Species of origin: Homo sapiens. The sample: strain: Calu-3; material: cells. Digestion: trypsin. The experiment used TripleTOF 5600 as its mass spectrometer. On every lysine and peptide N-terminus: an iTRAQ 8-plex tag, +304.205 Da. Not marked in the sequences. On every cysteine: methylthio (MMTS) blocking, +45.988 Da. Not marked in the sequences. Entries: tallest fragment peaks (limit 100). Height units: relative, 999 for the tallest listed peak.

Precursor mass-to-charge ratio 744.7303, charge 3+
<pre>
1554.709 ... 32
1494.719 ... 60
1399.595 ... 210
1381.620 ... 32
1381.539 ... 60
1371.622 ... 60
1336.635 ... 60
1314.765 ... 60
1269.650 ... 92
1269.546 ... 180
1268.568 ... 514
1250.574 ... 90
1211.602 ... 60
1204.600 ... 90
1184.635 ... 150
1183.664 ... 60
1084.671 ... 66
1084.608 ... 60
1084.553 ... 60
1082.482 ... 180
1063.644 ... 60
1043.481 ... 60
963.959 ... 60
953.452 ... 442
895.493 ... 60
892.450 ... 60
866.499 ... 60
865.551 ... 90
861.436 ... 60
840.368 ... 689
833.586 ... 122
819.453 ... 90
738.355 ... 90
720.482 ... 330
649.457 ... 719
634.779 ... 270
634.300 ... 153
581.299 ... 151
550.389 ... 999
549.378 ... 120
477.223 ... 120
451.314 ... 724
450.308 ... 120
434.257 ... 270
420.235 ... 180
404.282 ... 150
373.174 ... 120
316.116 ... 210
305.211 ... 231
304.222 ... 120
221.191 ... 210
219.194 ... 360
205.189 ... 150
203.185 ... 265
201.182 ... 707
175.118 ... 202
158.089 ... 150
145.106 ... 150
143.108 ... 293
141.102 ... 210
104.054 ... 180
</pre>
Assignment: EM[Oxidation]SGDLEEGMLAVVK 0.99
Formula: C81[13C]14H162N22[15N]2O32S2
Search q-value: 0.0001
Protein: Annexin A11 (ANXA11, P50995)
Protein positions: 413-427
Organism: Homo sapiens
Precursor neutral mass: 2231.169 Da
Fragment assignments: 104.054 -> immonium M, 305.211 -> cleaved tag, 316.116 -> int. EEG, 373.174 -> int. SGDL, 434.257 -> b1, 451.314 -> y1, 550.389 -> y2, 581.299 -> b2, 649.457 -> y3, 720.482 -> y4, 833.586 -> y5, 840.368 -> b5, 953.452 -> b6, 1082.482 -> b7, 1250.574 -> b9-H2O, 1268.568 -> b9, 1399.595 -> b10